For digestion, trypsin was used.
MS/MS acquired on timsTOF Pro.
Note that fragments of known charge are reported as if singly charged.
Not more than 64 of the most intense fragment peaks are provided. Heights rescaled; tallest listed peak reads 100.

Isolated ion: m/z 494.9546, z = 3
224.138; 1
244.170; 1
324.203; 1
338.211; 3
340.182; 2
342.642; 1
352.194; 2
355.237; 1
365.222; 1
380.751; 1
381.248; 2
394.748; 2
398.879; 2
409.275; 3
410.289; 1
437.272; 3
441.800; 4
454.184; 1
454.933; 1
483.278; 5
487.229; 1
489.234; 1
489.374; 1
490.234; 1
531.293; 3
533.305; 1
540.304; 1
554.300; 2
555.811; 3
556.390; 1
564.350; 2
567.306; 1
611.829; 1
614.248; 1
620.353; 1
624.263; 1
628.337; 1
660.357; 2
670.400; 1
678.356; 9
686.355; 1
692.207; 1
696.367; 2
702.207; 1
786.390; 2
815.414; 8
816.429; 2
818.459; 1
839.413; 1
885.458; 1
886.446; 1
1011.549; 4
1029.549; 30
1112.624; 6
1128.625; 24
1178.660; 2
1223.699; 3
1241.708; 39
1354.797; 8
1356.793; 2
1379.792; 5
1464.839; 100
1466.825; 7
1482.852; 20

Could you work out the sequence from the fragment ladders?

Precursor m/z 494.9546 at 3+ works out to 1481.842 Da neutral mass.

From a start of water plus a proton (19.018), the y ions read from the C-terminal end:
y2 244.170: +225.152 = a gap that may be K + P (this step gives no order)
y4 531.293: +287.123 = a gap that may be M + R, or T + W (this step gives no order)
y5 678.356: +147.063 = F
y6 815.414: +137.058 = H
y? 1029.549: +214.135 = a gap that may be L/I + T (this step gives no order)
y? 1128.625: +99.076 = V
y? 1241.708: +113.083 = L/I
y? 1354.797: +113.089 = L/I
The last y ion falls 128.05 short of MH+, which corresponds to Q

From these steps alone: QLLV(214.135 Da)HF(287.123 Da)(225.152 Da). L is written for L/I.

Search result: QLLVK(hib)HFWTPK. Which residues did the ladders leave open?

Gap 214.135 -> K(hib) (214.132)
Gap 287.123 -> WT (287.127)
Gap 225.152 -> PK (225.148)
Its calculated mass is 1481.839 Da, and the precursor gives 1481.842.

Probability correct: 90%
Matched peaks:
y2	244.170
y4	531.293
y5	678.356
y6	815.414
y7	1029.549
y8	1128.625
y9	1241.708
y10	1354.797
b3	355.237
b9(2+)	620.353
y5-H2O	660.357
y7-H2O	1011.549
y8-H2O(2+)	555.811
y9-H2O	1223.699
b2-H2O	224.138
b3-NH3	338.211
b4-NH3	437.272
b9-NH3(2+)	611.829
parent	1482.852
LVK(hib)H internal	564.350